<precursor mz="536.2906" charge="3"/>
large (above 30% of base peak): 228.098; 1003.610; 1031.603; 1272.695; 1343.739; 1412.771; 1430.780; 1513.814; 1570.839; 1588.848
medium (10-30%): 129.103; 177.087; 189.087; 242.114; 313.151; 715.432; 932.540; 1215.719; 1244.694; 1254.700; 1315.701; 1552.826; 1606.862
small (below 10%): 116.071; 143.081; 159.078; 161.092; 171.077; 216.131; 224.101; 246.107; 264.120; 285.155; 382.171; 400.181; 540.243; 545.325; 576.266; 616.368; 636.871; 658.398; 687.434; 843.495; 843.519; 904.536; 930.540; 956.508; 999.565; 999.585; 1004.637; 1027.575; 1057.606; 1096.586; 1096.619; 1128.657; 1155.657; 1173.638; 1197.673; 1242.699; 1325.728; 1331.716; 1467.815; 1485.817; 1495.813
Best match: TSKGLFRAAVPSGASTG
ID confidence: highly likely, 90%
Molecular formula: C69H115N21O23 | Theoretical neutral mass: 1605.8475 Da | Precursor mass error: +1.6 ppm | Intensity explained: 59% | Cleavages seen: 7 of 16 | From protein: Alpha-enolase (ENO1, P06733) | Observed mass: 1605.850 Da | Stretches of unproven order: T1-S2, K3-A9, S12-G13, T16-G17
Peak labels: internal AA at 143.081, y2-H2O at 159.078, a2 at 161.092, b2-H2O at 171.077, y2 at 177.087, b2 at 189.087, internal PSG at 242.114, y3-H2O at 246.107, y3 at 264.120, internal PSGA at 313.151, internal PSGAS at 400.181, y7 at 576.266, b8-H2O at 843.495, a9 at 904.536, b9 at 932.540, a10 at 1003.610, b10 at 1031.603, b11 at 1128.657, b12-H2O at 1197.673, b13-H2O at 1254.700, b13 at 1272.695, b14-H2O at 1325.728, b14 at 1343.739, b15-H2O at 1412.771, b15 at 1430.780, b16-H2O at 1513.814, precursor at 1606.862

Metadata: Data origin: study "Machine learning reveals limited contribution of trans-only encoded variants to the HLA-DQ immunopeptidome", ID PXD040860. The sample was sourced from Homo sapiens. The peptides were measured without protease digestion. The experiment used TripleTOF 5600 as its mass spectrometer.